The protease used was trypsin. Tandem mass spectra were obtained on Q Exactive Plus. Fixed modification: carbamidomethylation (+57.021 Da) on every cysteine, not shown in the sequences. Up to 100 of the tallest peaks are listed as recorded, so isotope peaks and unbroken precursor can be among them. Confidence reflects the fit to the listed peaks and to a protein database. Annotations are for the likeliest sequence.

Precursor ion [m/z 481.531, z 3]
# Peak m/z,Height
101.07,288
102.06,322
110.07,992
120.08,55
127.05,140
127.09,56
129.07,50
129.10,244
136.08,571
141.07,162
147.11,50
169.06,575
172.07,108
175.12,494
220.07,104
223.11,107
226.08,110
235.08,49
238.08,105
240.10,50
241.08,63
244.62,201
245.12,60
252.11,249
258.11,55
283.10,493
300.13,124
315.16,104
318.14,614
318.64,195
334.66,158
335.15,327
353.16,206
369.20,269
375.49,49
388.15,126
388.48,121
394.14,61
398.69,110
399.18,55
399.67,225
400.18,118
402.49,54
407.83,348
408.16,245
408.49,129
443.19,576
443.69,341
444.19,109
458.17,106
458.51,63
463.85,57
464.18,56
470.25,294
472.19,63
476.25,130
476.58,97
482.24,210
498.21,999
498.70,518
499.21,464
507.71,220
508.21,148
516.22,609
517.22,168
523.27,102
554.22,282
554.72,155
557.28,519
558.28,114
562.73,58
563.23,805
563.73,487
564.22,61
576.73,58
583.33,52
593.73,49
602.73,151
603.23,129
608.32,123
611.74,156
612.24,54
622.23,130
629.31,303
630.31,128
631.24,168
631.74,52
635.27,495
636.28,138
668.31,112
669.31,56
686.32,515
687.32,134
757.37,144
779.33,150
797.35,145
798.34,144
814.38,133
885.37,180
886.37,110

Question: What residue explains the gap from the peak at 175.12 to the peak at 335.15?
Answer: Spacing 160.03 -> cysteine (C) with carbamidomethylation, residue mass 160.03.

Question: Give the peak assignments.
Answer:
101.07  Imm-Q
102.06  a1
110.07  Imm-H
136.08  Imm-Y
169.06  b2-H2O
172.07  int. GN
175.12  y1
240.10  int. QE-H2O
258.11  int. QE
283.10  b3-H2O
300.13  int. GNQ
318.14  y4^2
318.64  y4^2 iso1
335.15  y2
399.67  y5^2
400.18  y5^2 iso1
443.19  y6^2
443.69  y6^2 iso1
444.19  y6^2 iso2
498.21  y3
498.70  y7-H2O^2
499.21  y7-H2O^2 iso1
507.71  y7^2
508.21  int. QESY
562.73  y8-H2O^2
563.23  y8-NH3^2
563.73  y8-NH3^2 iso1
564.22  y8-NH3^2 iso2
635.27  y4
636.28  y4 iso1
798.34  y5
885.37  y6
886.37  y6 iso1

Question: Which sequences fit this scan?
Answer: EGNQESYHYCR
Certainty: very strong, 99%
Alternatives: none close
Probable co-eluting peptide: HNTYLQESTGHR, charge 3, m/z 481.56; its peaks: b2 252.11, b3 353.16, y3 369.20, y4 470.25, b4 516.22, y5 557.28, y6 686.32, b6 757.37, y7 814.38